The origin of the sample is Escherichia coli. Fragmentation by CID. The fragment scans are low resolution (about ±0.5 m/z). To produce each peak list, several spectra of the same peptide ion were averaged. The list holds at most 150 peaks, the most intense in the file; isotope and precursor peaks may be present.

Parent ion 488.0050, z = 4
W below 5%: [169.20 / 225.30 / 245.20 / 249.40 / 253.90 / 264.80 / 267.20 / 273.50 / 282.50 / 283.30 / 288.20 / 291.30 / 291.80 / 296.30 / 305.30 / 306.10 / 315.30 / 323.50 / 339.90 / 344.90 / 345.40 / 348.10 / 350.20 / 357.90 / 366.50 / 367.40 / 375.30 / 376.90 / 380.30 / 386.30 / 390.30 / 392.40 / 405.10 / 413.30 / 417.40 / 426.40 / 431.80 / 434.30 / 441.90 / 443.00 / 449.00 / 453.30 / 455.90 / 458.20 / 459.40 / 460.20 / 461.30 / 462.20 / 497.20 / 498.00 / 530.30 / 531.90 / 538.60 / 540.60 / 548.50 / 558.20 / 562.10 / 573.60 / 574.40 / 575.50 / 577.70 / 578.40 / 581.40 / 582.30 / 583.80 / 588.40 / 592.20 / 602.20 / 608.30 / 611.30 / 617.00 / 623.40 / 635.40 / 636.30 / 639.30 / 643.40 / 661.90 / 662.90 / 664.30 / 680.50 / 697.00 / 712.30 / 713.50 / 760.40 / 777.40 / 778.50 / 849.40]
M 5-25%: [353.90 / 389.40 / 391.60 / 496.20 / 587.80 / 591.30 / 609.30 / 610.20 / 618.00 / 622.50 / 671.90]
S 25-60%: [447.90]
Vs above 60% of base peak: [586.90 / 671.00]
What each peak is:
- y10^2+, 586.90
- y10^3+, 391.60
- y11^2+ +A, 622.50
- y12^2+ +P, 671.00
- y12^3+, 447.90
- b4, 496.20
- b5 +L, 609.30
- b5^2+, 305.30
- b7 +PA, 777.40
- b7^2+, 389.40
- b5-18, 591.30
- b4 M+1, 497.20
- b5-18 M+1, 592.20
- b5 M+1, 610.20
- b7 M+1, 778.50
Match: EHTQLPAPLLHSTVM[Oxidation]MK
Probability: 50%
Next best: EHTQLPAPLLHSTVMM[Oxidation]K 40%
The fragments leave the site open.
From protein: Intermembrane phospholipid transport system ATP-binding protein MlaF (mlaF, P63386)
Position in protein: 112-128
Protein's organism: Escherichia coli